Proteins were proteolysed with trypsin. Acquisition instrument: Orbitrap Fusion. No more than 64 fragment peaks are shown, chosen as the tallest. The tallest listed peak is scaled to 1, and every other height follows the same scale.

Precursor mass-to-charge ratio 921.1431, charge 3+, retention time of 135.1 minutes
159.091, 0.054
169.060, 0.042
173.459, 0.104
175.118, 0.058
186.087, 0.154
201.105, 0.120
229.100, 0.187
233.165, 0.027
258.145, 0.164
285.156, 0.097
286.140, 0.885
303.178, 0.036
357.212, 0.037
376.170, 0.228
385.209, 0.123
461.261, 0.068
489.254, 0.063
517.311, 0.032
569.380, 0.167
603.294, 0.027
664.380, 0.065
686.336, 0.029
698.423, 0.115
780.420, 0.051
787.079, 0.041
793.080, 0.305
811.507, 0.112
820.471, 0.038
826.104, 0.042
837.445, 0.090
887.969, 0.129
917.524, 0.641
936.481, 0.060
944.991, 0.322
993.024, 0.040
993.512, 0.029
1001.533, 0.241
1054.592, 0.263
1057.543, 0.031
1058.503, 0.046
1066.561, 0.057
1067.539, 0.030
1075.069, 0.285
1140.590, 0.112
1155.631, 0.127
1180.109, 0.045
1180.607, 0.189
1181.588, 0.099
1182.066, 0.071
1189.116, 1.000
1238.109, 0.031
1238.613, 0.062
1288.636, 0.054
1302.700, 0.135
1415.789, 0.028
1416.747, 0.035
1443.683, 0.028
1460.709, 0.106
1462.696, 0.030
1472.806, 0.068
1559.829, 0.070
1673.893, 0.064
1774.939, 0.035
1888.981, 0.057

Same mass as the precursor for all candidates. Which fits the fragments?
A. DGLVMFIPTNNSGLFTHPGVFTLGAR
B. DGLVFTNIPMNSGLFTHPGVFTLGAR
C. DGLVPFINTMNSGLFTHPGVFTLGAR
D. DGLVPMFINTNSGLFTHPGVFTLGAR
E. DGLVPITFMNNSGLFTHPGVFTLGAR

Option D: DGLVPMFINTNSGLFTHPGVFTLGAR. Ion matches (b and y): 22 for A, 19 for B, 20 for C, 25 for D and 20 for E.

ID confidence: confident, 99%
Ion assignments:
1189.116,y22²⁺
286.140,b3
917.524,y9
944.991,y18²⁺
1075.069,y20²⁺
1054.592,y10
1001.533,y19²⁺
376.170,PMF internal
1180.607,y22-NH3²⁺
229.100,PM internal
258.145,a3
1302.700,y12
887.969,y17²⁺
1155.631,y11
385.209,b4
201.105,PM-CO internal
1140.590,y21²⁺
837.445,y16²⁺
1559.829,y15
1472.806,y14
664.380,y6
1673.893,y16
489.254,PMFI internal
936.481,y18-NH3²⁺
175.118,y1
1888.981,y18
1066.561,y20-NH3²⁺
780.420,y15²⁺
1180.109,y22-H2O²⁺
826.104,y23³⁺
993.024,y19-NH3²⁺
820.471,y8
357.212,a4
303.178,y3
1774.939,y17
517.311,y5
993.512,y19-NH3²⁺ isotope
1415.789,y13
603.294,PMFIN internal